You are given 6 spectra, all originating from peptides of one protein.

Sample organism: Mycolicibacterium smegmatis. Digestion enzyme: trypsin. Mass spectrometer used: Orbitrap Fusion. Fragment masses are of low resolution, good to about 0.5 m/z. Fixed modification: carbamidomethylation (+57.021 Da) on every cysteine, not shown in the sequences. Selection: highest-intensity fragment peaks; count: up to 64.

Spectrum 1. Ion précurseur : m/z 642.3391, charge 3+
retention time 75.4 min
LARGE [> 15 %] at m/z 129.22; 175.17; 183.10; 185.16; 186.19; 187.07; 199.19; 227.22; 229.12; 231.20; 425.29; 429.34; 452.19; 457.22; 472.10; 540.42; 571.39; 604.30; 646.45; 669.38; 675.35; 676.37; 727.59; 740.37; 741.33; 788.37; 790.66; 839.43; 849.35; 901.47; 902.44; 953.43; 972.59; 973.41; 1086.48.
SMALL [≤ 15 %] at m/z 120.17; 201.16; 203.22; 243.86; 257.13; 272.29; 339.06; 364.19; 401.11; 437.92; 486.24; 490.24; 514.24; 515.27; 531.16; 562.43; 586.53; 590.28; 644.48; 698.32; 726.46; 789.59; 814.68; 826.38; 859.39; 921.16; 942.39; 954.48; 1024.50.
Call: AFTHFALLANVAEDIHR
Match confidence: secure, 99%
Runners-up: none
Fragment assignments: y6 (740.37), b7 (788.37), y5 (669.38), y1 (175.17), b8 (901.47), y8 (953.43), b9 (972.59), b6 (675.35), y6 isotope (741.33), b4 (457.22), y7 (839.43), y3 (425.29), y4 (540.42), b5 (604.30), b4++ (229.12), b9 isotope (973.41), Imm-F (120.17), y9 (1024.50), y8 isotope (954.48)

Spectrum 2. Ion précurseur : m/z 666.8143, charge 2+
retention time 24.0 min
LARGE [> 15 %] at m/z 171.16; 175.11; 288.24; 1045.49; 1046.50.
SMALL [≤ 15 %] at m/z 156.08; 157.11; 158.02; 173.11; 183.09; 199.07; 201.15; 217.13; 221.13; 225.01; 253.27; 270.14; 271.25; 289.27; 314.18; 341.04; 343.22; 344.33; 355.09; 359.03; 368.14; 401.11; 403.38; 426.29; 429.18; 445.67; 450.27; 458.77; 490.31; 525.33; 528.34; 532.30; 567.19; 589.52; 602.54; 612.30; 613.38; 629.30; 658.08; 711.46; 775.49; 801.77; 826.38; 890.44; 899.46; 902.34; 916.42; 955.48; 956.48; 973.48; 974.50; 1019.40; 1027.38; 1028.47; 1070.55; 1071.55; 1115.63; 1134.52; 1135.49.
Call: EASEPMREDIR
Match confidence: secure, 99%
Runners-up: none
Fragment assignments: y2 (288.24), y8 (1045.49), y1 (175.11), y8 isotope (1046.50), p-H2O++ (658.08), y7-NH3 (899.46), y7++ (458.77), b2 (201.15), y7 (916.42), a2 (173.11), y2-NH3 (271.25), y1-NH3 (158.02), y4 (532.30), b2-H2O (183.09)

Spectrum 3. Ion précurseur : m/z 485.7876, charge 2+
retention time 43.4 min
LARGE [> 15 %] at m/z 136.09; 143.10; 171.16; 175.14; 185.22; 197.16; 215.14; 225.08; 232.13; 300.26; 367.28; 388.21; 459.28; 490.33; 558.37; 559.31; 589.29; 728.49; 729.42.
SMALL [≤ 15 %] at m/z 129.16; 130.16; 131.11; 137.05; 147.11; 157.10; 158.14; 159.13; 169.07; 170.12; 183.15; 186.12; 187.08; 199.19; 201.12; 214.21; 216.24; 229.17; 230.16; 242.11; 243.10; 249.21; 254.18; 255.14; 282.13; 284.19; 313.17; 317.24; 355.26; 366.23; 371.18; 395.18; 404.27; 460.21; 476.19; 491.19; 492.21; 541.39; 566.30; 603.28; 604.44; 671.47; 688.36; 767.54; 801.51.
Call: ELGIVAAAAR
Match confidence: secure, 99%
Runners-up: none
Fragment assignments: y6 (558.37), y5 (459.28), a2 (215.14), y8 (728.49), y1 (175.14), b2-H2O (225.08), b3 (300.26), y4 (388.21), y6 isotope (559.31), y8 isotope (729.42), b2 (243.10), y2-NH3 (229.17), y7 (671.47), y1-NH3 (158.14), y1-H2O (157.10), y3 (317.24), b3-H2O (282.13), y5 isotope (460.21), b4-H2O (395.18), y6-NH3 (541.39), y4-NH3 (371.18)

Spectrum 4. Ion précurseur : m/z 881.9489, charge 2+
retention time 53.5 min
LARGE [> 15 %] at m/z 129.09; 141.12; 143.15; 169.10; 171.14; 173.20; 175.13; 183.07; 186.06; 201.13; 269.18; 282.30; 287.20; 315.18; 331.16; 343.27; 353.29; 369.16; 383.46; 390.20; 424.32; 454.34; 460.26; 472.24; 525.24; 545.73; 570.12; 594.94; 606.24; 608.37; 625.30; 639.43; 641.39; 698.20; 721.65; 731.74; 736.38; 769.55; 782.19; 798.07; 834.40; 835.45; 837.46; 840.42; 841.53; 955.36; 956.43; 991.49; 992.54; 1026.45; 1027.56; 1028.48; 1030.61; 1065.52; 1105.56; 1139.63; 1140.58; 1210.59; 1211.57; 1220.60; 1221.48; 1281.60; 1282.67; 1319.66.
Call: VTPALAALADACHEPAR
Match confidence: secure, 99%
Runners-up: none
Fragment assignments: y15++ (782.19), y9 (1026.45), y8 (955.36), y7 (840.42), y13++ (698.20), y10 (1139.63), y3 (343.27), y11 (1210.59), y12 (1281.60), y10 isotope (1140.58), y9 isotope (1027.56), a2 (173.20), y8 isotope (956.43), y1 (175.13), y7 isotope (841.53), y4 (472.24), b2-H2O (183.07), b2 (201.13), b4 (369.16), y12++ (641.39), a5 (454.34)

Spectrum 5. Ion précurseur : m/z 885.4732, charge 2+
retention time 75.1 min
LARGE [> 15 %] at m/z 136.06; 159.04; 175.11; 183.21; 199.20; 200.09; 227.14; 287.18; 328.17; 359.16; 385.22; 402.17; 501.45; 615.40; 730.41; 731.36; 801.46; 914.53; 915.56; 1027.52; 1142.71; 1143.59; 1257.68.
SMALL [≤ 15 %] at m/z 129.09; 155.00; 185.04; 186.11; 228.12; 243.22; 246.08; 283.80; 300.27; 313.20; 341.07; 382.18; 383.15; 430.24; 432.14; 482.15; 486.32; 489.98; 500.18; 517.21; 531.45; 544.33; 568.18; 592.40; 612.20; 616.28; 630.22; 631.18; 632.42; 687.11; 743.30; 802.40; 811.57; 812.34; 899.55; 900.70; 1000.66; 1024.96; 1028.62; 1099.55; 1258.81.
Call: LITGQDDLLADNAALAR
Match confidence: secure, 99%
Runners-up: none
Fragment assignments: y8 (801.46), y9 (914.53), a2 (199.20), y6 (615.40), b2 (227.14), y9 isotope (915.56), y7 (730.41), y1 (175.11), y10 (1027.52), y11 (1142.71), y12 (1257.68), b4 (385.22), b3 (328.17), y3 (359.16), y11 isotope (1143.59), y5 (501.45), y7 isotope (731.36), y4 (430.24), y12 isotope (1258.81), y8 isotope (802.40), y10 isotope (1028.62), a3 (300.27), y2 (246.08), y6 isotope (616.28), b7 (743.30)

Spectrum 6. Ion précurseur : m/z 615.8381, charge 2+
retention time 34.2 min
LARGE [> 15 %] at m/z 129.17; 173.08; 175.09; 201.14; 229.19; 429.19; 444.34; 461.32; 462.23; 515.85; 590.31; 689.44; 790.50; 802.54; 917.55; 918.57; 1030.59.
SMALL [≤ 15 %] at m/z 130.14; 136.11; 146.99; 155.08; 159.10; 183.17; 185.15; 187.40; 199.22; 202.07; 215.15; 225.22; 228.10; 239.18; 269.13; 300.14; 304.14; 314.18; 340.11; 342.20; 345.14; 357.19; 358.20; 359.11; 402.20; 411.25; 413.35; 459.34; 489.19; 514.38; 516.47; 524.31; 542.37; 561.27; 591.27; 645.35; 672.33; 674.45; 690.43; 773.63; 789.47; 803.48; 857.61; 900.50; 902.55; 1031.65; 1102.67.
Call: AELDLVESARK
Match confidence: secure, 99%
Runners-up: none
Fragment assignments: b2 (201.14), y5 (590.31), y6 (689.44), a2 (173.08), y8 (917.55), y7 (802.54), y9 (1030.59), b4 (429.19), y4 (461.32), y1-H2O (129.17), y4-NH3 (444.34), y9++ (515.85), y8 isotope (918.57), b3 (314.18), y9 isotope (1031.65), y6 isotope (690.43), y7 isotope (803.48), b4-H2O (411.25), y8++ (459.34), y5 isotope (591.27), b5 (542.37), y6-NH3 (672.33), y6++ (345.14), y3-NH3 (357.19), b5-H2O (524.31), b2-H2O (183.17), b8 (857.61)

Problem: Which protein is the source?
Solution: Phosphoenolpyruvate carboxylase (ppc, A0QWX4).

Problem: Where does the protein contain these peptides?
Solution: EASEPMREDIR (23-33), AFTHFALLANVAEDIHR (93-109), VTPALAALADACHEPAR (322-338), ELGIVAAAAR (486-495), AELDLVESARK (607-617), LITGQDDLLADNAALAR (866-882).

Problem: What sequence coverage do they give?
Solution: The protein has 933 residues and they cover 83 of them (9%).